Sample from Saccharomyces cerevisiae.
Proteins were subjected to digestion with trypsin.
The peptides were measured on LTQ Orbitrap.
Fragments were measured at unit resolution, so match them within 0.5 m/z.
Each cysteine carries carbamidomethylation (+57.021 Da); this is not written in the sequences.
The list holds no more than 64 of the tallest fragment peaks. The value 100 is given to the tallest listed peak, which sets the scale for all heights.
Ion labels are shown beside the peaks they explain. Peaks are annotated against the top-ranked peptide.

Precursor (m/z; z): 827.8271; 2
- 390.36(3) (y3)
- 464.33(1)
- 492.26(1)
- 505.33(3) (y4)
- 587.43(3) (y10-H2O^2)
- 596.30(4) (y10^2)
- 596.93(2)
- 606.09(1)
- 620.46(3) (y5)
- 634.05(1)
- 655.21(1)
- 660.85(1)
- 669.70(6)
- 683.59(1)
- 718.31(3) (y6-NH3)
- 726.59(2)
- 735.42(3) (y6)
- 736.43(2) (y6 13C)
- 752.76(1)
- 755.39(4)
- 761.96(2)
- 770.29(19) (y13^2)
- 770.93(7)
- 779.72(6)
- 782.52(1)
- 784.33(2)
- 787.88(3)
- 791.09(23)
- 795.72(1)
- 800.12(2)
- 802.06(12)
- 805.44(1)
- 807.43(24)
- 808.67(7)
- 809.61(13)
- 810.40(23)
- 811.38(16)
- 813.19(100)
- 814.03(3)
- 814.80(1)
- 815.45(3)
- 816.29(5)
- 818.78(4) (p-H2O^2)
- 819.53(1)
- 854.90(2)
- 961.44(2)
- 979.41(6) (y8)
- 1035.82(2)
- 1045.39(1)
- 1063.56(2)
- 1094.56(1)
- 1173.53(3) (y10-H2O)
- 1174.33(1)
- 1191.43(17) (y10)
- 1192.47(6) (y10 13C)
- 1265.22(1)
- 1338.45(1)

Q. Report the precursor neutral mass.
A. 1653.640 Da, i.e. (m/z − 1.00728) × 2.

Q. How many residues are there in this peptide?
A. Length: 14 residues.

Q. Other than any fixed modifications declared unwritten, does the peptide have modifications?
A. No modifications to list.

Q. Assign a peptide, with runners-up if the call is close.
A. DSNFPDEDDDDSRK [almost certain, 99%]